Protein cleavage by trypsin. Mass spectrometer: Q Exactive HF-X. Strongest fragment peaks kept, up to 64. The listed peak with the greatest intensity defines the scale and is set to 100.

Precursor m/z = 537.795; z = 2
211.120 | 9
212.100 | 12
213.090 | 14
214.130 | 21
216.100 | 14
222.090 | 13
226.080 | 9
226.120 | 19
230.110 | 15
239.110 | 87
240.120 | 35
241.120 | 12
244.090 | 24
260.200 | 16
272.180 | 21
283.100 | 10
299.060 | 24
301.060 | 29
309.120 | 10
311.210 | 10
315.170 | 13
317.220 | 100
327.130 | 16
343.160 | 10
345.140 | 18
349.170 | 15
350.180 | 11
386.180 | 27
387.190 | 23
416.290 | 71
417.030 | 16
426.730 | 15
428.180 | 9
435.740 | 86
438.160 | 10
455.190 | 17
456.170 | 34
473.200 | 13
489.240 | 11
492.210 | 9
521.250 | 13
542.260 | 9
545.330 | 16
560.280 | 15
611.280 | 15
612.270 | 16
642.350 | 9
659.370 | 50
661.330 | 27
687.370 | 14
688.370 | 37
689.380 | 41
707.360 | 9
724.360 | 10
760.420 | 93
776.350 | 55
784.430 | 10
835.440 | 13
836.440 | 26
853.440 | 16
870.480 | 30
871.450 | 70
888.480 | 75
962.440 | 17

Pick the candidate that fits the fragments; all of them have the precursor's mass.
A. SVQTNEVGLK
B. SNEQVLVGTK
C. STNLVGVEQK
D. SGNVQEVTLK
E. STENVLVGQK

Option A, SVQTNEVGLK. The number of matched b and y ions is 8 for A, 0 for B, 1 for C, 1 for D and 0 for E.

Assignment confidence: very high, 99%
Ion assignments: 260.200: y2, 315.170: b3, 317.220: y3, 327.130: internal-TNE-18, 343.160: internal-NEV, 345.140: internal-TNE, 416.290: y4, 435.740: y8-18^2, 473.200: internal-QTNE, 545.330: y5, 642.350: y6-17, 659.370: y6, 760.420: y7, 870.480: y8-18, 871.450: y8-17, 888.480: y8